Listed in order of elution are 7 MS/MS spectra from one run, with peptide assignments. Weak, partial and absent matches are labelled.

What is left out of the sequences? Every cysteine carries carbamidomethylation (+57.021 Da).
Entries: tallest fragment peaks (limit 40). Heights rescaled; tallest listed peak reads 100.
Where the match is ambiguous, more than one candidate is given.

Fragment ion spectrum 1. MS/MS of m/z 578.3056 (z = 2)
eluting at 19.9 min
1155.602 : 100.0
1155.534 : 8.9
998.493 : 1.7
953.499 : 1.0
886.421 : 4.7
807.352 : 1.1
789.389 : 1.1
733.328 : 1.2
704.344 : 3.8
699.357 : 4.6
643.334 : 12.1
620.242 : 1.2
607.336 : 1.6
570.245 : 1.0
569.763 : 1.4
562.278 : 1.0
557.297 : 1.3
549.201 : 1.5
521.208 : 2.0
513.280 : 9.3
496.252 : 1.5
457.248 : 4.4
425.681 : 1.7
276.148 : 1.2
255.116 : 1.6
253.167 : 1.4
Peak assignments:
y4: 457.248
y5 +W: 643.334
y7 +QD: 886.421
b4: 513.280
b5 +W: 699.357
b2-NH3: 253.167
b4-NH3: 496.252
parent: 1155.602
Proposed peptide: IRQDWPNAR (prob. 0.90)
Modified residues: none | Cleavages seen: 3 of 8 | Precursor neutral mass: 1154.597 Da

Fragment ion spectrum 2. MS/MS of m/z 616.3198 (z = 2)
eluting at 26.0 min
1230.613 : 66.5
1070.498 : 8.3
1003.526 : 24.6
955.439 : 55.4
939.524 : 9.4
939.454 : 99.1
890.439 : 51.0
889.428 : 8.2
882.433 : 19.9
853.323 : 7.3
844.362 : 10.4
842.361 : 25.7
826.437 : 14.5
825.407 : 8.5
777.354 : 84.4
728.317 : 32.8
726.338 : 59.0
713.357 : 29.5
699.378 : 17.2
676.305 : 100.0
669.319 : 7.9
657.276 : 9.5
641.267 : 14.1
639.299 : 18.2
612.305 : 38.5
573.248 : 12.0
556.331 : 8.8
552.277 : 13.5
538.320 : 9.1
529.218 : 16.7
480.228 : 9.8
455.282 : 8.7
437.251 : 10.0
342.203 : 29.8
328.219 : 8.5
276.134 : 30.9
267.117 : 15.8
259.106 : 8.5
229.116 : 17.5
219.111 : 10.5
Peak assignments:
y5: 676.305
y6 +T: 777.354
y7 +I: 890.439
y8 +I: 1003.526
b2 +EV: 229.116
b3 +I: 342.203
b4 +I: 455.282
b5 +T: 556.331
y5-CH4SO: 612.305
y6-CH4SO: 713.357
y7-CH4SO: 826.437
y8-CH4SO: 939.524
b5-H2O: 538.320
IIT internal: 328.219
Proposed peptide: EVIITPEQM[Oxidation]R (prob. 0.90)
Modified residues: oxidation on M9 | Cleavages seen: 4 of 9 | Precursor neutral mass: 1230.625 Da
Probable second peptide in the scan: YMGGVSSDVYR, charge 2, m/z 617.28; its peaks: y3 437.251, y4 552.277, y6 726.338, y7 825.407, y8 882.433, y9 939.454

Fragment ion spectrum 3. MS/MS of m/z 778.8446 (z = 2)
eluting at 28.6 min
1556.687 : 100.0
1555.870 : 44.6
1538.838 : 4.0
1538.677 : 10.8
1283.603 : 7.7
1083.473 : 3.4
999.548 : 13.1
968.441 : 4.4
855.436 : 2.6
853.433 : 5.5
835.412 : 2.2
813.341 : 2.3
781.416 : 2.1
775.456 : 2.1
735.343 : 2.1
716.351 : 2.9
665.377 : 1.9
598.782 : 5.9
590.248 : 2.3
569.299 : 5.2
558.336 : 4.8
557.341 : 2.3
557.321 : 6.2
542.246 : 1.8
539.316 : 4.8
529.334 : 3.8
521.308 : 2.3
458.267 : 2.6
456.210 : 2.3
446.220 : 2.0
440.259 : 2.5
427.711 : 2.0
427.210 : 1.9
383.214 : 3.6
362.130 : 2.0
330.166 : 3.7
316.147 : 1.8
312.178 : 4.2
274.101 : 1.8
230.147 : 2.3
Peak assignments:
y2 +HR: 312.178
y3 +A: 383.214
y4 +W: 569.299
y5 +F: 716.351
y6 +H: 853.433
y6++: 427.210
y7 +D: 968.441
y8 +D: 1083.473
y8++: 542.246
y9++ +L: 598.782
y10 +S: 1283.603
y12++ +GE: 735.343
b3 +SGE: 274.101
b5-H2O: 456.210
parent: 1556.687
y6++ iso1: 427.711
Proposed peptide: SGESLDDHFWAHR (prob. 0.99)
Modified residues: none | Cleavages seen: 10 of 12 | Precursor neutral mass: 1555.675 Da

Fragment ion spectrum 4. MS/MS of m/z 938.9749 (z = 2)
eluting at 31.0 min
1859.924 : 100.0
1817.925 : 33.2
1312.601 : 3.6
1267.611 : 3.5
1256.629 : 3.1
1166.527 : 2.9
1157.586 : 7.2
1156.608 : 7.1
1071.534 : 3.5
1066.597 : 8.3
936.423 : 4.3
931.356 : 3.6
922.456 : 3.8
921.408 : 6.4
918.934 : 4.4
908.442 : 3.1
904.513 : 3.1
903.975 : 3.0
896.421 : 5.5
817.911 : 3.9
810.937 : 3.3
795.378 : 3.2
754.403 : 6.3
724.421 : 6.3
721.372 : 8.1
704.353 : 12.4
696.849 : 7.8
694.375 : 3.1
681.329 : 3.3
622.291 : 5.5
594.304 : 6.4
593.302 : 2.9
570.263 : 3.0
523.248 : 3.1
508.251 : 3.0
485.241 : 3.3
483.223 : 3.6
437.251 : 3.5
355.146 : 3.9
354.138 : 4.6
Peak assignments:
y10: 1156.608
y12++ +HV: 696.849
y14++ +DL: 810.937
b5: 485.241
b6 +H: 622.291
b7 +V: 721.372
b4-H2O: 354.138
b7-NH3: 704.353
a6: 594.304
Proposed peptide: QGADLHVSTINQMVAHR (prob. 0.60)
Precursor neutral mass: 1875.935 Da

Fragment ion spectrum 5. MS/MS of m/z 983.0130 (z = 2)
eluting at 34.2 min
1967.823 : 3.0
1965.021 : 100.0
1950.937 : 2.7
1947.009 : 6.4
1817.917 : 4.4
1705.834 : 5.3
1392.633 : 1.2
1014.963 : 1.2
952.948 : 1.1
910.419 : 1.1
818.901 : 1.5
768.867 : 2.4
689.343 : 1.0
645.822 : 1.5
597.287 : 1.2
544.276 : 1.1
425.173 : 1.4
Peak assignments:
b4: 425.173
b13++: 645.822
b17: 1705.834
parent: 1965.021
Proposed peptide: EAHSSLTHLGVSANMVAIK (prob. 0.60)
Precursor neutral mass: 1964.011 Da

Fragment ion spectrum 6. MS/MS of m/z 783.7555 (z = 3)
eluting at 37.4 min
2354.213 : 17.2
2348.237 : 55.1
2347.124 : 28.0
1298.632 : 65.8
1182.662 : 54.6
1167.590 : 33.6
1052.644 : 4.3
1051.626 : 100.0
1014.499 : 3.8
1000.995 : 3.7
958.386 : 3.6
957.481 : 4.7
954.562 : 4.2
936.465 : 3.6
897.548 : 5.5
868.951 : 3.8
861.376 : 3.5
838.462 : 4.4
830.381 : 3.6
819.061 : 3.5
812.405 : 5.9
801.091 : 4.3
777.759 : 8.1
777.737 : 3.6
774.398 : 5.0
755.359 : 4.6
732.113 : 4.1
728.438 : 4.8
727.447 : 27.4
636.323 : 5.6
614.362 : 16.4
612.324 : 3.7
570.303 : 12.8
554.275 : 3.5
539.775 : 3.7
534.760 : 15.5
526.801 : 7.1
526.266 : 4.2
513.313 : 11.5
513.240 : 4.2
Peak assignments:
y4: 513.313
y5 +T: 614.362
y6 +L: 727.447
y8 +GI: 897.548
y9 +G: 954.562
y10 +P: 1051.626
y11 +M: 1182.662
b7: 812.405
b10++ +ANA: 534.760
b11 +V: 1167.590
b12 +M: 1298.632
b15++ +PGG: 755.359
parent-H2O+++: 777.759
Proposed peptide: FKDQGVHANAVMPGGILTPLQR (prob. 0.90)
Modified residues: none | Cleavages seen: 10 of 21 | Precursor neutral mass: 2348.245 Da

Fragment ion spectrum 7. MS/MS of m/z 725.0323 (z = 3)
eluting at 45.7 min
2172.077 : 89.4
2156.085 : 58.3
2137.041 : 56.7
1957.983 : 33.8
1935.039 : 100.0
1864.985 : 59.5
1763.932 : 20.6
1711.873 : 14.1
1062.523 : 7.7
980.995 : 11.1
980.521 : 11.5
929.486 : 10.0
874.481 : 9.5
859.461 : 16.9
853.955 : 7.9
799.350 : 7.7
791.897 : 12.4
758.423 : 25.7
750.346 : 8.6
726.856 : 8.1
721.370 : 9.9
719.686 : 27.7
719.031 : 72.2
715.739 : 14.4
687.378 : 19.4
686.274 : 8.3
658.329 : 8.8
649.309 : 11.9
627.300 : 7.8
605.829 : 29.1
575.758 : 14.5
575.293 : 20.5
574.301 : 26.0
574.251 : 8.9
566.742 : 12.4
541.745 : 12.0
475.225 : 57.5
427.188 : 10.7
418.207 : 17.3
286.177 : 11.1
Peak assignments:
y4: 418.207
y5 +G: 475.225
y6 +V: 574.301
y7 +L: 687.378
y8 +A: 758.423
y9 +T: 859.461
y12++ +HTL: 605.829
y18: 1957.983
b5: 574.251
y16-NH3: 1711.873
b4-H2O: 427.188
b6-NH3: 686.274
b7-NH3: 799.350
b9-H2O++: 541.745
b11-NH3++: 649.309
b14-NH3++: 791.897
parent-H2O+++: 719.031
LTA internal: 286.177
Proposed peptide: QSTQEELFHTLTALVGEGGR (prob. 0.90)
Modified residues: none | Cleavages seen: 9 of 19 | Precursor neutral mass: 2172.075 Da

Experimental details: The material is from Caulobacter vibrioides NA1000. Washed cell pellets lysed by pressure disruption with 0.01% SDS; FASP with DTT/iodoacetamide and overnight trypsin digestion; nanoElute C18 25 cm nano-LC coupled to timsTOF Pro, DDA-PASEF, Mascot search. Conditions of this sample: strain: NA1000; material: whole cells. Digestion enzyme: trypsin. Tandem mass spectra were obtained on timsTOF Pro.